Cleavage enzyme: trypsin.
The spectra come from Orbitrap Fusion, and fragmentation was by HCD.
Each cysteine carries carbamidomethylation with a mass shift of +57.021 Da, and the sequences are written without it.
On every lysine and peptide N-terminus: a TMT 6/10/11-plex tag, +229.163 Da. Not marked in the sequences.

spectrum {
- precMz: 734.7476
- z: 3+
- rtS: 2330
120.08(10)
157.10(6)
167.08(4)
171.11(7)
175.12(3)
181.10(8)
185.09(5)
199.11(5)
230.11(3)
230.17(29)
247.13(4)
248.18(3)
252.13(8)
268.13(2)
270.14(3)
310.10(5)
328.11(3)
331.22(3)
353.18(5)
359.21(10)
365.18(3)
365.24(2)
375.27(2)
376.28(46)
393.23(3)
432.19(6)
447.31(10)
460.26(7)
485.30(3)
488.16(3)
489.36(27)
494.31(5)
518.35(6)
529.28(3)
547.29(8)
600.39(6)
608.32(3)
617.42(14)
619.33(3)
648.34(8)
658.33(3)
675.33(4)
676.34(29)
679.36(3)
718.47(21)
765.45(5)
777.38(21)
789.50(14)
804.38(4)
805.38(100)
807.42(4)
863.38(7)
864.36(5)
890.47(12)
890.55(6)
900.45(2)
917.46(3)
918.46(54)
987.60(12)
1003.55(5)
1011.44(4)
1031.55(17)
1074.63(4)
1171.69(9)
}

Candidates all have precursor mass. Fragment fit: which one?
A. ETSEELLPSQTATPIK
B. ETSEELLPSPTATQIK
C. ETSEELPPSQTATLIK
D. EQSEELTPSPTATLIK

ETSEELLPSPTATQIK, option B. The counts of b and y ions that match are 13 for A, 17 for B, 8 for C and 3 for D.

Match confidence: 99%
Assigned peaks: 157.10 is int PS-CO, 167.08 is int PS-H2O, 171.11 is int PT-CO, 181.10 is int PT-H2O, 185.09 is int PS, 199.11 is int PT, 230.11 is int TQ, 230.17 is cleaved tag, 252.13 is int PTA-H2O, 270.14 is int PTA, 331.22 is a1, 359.21 is b1, 376.28 is y1, 460.26 is b2, 485.30 is y7-H2O++, 489.36 is y2, 494.31 is y7++, 529.28 is b3-H2O, 547.29 is b3, 600.39 is y3-NH3, 617.42 is y3, 648.34 is a4, 658.33 is b4-H2O, 676.34 is b4, 718.47 is y4, 777.38 is a5, 789.50 is y5, 805.38 is b5, 890.47 is a6, 890.55 is y6, 900.45 is b6-H2O, 918.46 is b6, 987.60 is y7, 1003.55 is a7, 1031.55 is b7, 1074.63 is y8, 1171.69 is y9